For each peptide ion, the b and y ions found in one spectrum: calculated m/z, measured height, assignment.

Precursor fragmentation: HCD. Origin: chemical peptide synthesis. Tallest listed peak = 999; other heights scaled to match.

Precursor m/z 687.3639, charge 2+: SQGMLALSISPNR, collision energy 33
[
pk 1158.630 669 y11
pk 1101.609 120 y10
pk 970.568 649 y9
pk 857.484 999 y8
pk 786.447 749 y7
pk 673.363 839 y6
pk 588.281 50 b6
pk 586.331 250 y5
pk 517.244 50 b5
pk 473.247 440 y4
pk 404.160 110 b4
pk 386.215 260 y3
pk 289.162 10 y2
pk 273.119 789 b3
pk 216.098 440 b2
pk 175.119 120 y1
]

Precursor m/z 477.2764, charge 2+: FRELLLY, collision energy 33
[
pk 772.472 509 b6
pk 659.388 999 b5
pk 546.303 290 b4
pk 433.219 50 b3
pk 304.177 40 b2
pk 295.165 110 y2
pk 182.081 729 y1
]

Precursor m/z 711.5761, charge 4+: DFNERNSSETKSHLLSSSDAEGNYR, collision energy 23
[
pk 1103.504 29 b20²⁺
pk 1085.449 118 y10
pk 1067.985 59 b19²⁺
pk 998.417 59 y9
pk 923.440 59 b16²⁺
pk 911.385 88 y8
pk 879.924 88 b15²⁺
pk 861.067 29 y23³⁺
pk 824.353 147 y7
pk 823.382 147 b14²⁺
pk 779.019 235 b21³⁺
pk 766.840 118 b13²⁺
pk 736.005 176 b20³⁺
pk 712.326 999 b19³⁺
pk 709.326 147 y6
pk 698.310 29 b12²⁺
pk 673.984 59 b18³⁺
pk 644.973 59 b17³⁺
pk 638.289 235 y5
pk 615.962 147 b16³⁺
pk 586.952 147 b15³⁺
pk 549.257 59 b14³⁺
pk 543.228 29 y10²⁺
pk 509.247 323 y4
pk 355.167 29 y6²⁺
]

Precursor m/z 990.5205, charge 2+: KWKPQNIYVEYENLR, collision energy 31
[
pk 1537.765 966 y12
pk 1312.653 133 y10
pk 1198.610 100 y9
pk 1085.526 333 y8
pk 926.473 33 y14²⁺
pk 922.463 166 y7
pk 895.515 67 b7
pk 833.433 300 y13²⁺
pk 823.394 133 y6
pk 782.431 33 b6
pk 769.386 133 y12²⁺
pk 694.352 200 y5
pk 668.388 33 b5
pk 531.289 67 y4
pk 443.277 699 b3
pk 402.246 133 y3
pk 315.182 999 b2
pk 175.119 133 y1
]

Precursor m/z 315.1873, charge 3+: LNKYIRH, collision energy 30
[
pk 716.420 30 y5
pk 588.325 999 y4
pk 425.262 539 y3
pk 415.735 90 y6²⁺
pk 358.714 110 y5²⁺
pk 312.178 190 y2
pk 294.666 40 y4²⁺
pk 228.134 20 b2
pk 156.077 400 y1
]

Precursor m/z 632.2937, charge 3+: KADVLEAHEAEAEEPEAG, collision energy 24
[
pk 874.902 410 b16²⁺
pk 810.381 40 b15²⁺
pk 761.855 999 b14²⁺
pk 697.333 210 b13²⁺
pk 632.812 120 b12²⁺
pk 597.293 50 b11²⁺
pk 532.772 10 b10²⁺
pk 502.214 10 y5
pk 373.172 170 y4
pk 147.076 170 y2
]

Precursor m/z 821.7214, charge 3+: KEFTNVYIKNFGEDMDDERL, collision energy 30
[
pk 1468.637 82 y12
pk 1340.542 344 y11
pk 1226.499 377 y10
pk 1168.031 180 y19²⁺
pk 1123.615 66 b9
pk 1103.510 229 y18²⁺
pk 1079.431 737 y9
pk 1029.975 98 y17²⁺
pk 1023.959 98 b17²⁺
pk 1022.410 164 y8
pk 995.520 328 b8
pk 979.452 98 y16²⁺
pk 922.430 82 y15²⁺
pk 893.367 360 y7
pk 882.436 311 b7
pk 872.896 131 y14²⁺
pk 843.412 66 b14²⁺
pk 791.364 82 y13²⁺
pk 785.899 16 b13²⁺
pk 778.340 442 y6
pk 734.822 295 y12²⁺
pk 721.377 66 b12²⁺
pk 719.372 393 b6
pk 692.867 82 b11²⁺
pk 647.299 180 y5
pk 620.304 98 b5
pk 619.332 180 b10²⁺
pk 532.273 295 y4
pk 506.261 33 b4
pk 417.246 999 y3
pk 405.213 98 b3
pk 288.203 180 y2
pk 258.145 131 b2
pk 132.102 33 y1
]